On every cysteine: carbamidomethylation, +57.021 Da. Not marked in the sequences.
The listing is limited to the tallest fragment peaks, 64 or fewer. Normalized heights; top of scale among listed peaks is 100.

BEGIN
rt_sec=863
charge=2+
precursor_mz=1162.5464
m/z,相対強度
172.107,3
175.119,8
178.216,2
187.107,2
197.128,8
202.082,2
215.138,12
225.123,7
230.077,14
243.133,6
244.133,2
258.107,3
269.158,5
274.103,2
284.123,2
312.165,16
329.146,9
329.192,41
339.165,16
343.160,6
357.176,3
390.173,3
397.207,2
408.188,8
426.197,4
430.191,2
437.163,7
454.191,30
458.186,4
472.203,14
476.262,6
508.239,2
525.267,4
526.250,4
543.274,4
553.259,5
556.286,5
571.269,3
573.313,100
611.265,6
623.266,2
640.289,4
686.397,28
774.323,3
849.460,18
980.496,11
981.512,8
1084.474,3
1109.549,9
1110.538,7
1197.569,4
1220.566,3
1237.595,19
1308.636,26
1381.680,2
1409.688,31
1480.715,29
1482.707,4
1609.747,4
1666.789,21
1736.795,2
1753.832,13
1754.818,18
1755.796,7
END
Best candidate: ELNDVSGEATAQEMYLPFPGR
Reliability: 0.99
Modified residues: none | Formula: C101H154N26O35S | Calculated mass: 2323.0791 Da | Cleavages seen: 18 of 20 | Order taken from the database: E1-L2, P19-G20
Annotation: 175.119 (y1); 329.192 (y3); 476.262 (y4); 573.313 (y5); 686.397 (y6); 849.460 (y7); 980.496 (y8); 1109.549 (y9); 1237.595 (y10); 1308.636 (y11); 1409.688 (y12); 1480.715 (y13); 1609.747 (y14); 1666.789 (y15); 1753.832 (y16); 243.133 (b2); 357.176 (b3); 472.203 (b4); 571.269 (b5); 312.165 (y3-NH3); 556.286 (y5-NH3); 1220.566 (y10-NH3); 1736.795 (y16-NH3); 225.123 (b2-H2O); 339.165 (b3-H2O); 454.191 (b4-H2O); 553.259 (b5-H2O); 640.289 (b6-H2O); 215.138 (a2); 543.274 (a5); 187.107 (internal-VS); 202.082 (internal-ND-CO); 230.077 (internal-ND); 258.107 (internal-QE); 274.103 (internal-SGE); 329.146 (internal-NDV); 343.160 (internal-LND); 430.191 (internal-TAQE)

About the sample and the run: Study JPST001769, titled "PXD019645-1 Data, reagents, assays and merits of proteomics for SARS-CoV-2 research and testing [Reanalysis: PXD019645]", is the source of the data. Digestion enzyme: trypsin. Instrument | Orbitrap Fusion Lumos.